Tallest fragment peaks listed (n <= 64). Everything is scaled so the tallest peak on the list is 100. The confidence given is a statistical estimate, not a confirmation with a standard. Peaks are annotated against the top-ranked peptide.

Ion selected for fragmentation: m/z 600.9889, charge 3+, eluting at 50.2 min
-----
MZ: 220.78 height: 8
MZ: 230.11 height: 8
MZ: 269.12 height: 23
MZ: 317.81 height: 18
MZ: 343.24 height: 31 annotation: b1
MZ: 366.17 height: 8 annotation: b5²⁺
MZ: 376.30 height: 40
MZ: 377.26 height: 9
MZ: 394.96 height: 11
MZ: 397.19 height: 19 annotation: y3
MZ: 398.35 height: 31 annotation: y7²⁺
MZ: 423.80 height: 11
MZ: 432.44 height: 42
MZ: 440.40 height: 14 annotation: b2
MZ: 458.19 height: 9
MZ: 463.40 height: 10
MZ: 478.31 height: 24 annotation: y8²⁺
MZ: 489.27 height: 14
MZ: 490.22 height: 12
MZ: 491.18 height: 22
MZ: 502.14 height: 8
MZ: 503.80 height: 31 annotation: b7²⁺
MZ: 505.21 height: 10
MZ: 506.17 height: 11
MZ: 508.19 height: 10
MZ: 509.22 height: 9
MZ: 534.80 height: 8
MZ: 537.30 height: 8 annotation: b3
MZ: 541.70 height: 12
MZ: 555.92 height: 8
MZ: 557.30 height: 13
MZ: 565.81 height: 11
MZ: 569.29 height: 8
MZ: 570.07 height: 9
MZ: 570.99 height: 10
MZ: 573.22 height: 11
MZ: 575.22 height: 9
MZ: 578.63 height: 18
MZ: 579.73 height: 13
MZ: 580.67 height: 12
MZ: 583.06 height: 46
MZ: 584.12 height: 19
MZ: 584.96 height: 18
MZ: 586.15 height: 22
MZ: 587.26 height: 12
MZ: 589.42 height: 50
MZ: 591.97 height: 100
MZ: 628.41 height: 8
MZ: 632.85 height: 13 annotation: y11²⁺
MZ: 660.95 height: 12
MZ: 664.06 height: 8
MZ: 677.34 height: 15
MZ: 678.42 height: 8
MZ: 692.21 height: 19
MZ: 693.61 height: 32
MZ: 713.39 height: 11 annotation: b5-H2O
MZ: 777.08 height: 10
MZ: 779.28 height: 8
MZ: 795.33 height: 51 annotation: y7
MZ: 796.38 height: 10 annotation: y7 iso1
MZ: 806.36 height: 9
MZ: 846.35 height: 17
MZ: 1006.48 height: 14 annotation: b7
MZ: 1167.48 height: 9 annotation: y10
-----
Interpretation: [TMT6plex]-LPPPPDC[Carbamidomethyl]PTSLHQL
Assignment confidence: 99%
Chemical formula: C78[13C]4H130N19[15N]O23S
Precursor mass error: +0.3 ppm
Intensity explained: 25%
Backbone bonds with an ion: 8 of 13
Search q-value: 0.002
Organism: Homo sapiens
Specificity: one end was not made by the enzyme
Order not shown by the fragments: P8-L11, H12-L14

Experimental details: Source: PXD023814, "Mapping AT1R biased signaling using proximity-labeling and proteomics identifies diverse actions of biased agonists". The sample material stems from Homo sapiens. The sample: material: cells (streptavidin-enriched proximity-labeled proteins); genotype: doxycycline-inducible AT1R-APEX overexpression; extract: biotin-streptavidin enrichment; method: TMT multiplexed labeling, Orbitrap. The protease used was trypsin. Fragmentation = CID. The fragment scans are low resolution (about ±0.5 m/z).